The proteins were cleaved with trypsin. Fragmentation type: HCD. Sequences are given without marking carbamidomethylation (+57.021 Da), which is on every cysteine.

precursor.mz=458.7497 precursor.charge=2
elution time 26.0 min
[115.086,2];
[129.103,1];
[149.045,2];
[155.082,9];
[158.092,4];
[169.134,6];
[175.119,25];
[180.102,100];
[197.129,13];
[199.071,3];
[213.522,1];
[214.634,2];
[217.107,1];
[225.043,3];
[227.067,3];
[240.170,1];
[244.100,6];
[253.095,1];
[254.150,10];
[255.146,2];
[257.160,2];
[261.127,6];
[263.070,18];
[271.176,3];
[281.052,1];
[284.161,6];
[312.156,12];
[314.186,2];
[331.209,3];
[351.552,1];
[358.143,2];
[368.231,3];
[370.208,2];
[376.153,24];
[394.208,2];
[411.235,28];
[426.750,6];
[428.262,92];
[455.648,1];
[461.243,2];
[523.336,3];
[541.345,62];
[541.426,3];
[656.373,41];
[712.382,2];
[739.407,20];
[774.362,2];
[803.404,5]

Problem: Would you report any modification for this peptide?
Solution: Yes. To be listed: oxidation on M2.

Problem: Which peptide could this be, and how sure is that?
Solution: IM(+15.99)DIPGVR, 0.99

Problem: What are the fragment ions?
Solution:
m/z 175.119: y1
m/z 331.209: y3
m/z 428.262: y4
m/z 214.634: y4 2+
m/z 541.345: y5
m/z 271.176: y5 2+
m/z 656.373: y6
m/z 803.404: y7
m/z 261.127: b2
m/z 376.153: b3
m/z 158.092: y1-NH3
m/z 257.160: y2-NH3
m/z 314.186: y3-NH3
m/z 411.235: y4-NH3
m/z 739.407: y7-CH4SO
m/z 197.129: b2-CH4SO
m/z 312.156: b3-CH4SO
m/z 358.143: b3-H2O
m/z 426.750: prec-CH4SO 2+
m/z 155.082: int PG
m/z 254.150: int PGV
m/z 263.070: int M(+15.99)D

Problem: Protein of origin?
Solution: 11-beta-hydroxysteroid dehydrogenase 1A (HSD1, P0DKC5), residues 326 to 333; number of other genes with the same peptide: 1.